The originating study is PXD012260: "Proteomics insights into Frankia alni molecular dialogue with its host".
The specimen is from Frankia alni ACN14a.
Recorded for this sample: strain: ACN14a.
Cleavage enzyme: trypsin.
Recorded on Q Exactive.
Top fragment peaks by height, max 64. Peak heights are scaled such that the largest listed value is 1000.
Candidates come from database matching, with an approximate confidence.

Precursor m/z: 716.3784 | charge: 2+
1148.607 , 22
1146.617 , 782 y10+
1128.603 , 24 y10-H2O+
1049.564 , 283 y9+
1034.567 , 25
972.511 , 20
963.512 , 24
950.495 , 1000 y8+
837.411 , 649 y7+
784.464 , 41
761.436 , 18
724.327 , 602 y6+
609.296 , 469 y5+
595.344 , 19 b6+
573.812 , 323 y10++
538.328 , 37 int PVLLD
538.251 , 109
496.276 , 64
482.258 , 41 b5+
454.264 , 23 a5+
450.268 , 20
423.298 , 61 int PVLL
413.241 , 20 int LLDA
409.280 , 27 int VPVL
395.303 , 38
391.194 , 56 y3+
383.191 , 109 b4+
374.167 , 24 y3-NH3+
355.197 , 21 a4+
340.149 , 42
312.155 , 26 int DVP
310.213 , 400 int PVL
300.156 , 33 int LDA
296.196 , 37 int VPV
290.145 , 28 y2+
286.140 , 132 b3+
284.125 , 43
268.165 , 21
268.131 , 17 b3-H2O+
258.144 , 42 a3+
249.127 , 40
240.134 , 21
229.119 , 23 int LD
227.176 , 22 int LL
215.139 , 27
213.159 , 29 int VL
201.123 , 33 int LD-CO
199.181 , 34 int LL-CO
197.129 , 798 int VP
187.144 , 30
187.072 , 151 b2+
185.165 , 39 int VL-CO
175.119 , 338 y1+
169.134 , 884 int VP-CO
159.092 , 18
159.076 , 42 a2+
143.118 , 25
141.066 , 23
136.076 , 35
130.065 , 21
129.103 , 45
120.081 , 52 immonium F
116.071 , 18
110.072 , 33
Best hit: ADVPVLLDAFTDR (confidence 0.99)
Molecular formula: C64H102N16O21 | Monoisotopic mass: 1430.7405 Da | Precursor mass error: +1.2 ppm | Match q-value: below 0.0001 | Source protein: Dehydrogenase (FRAAL0440, Q0RTI3) | Protein positions: 473-485 | Organism: Frankia alni | Neutral mass: 1430.742 Da | Order not shown by the fragments: A1-D2, A9-F10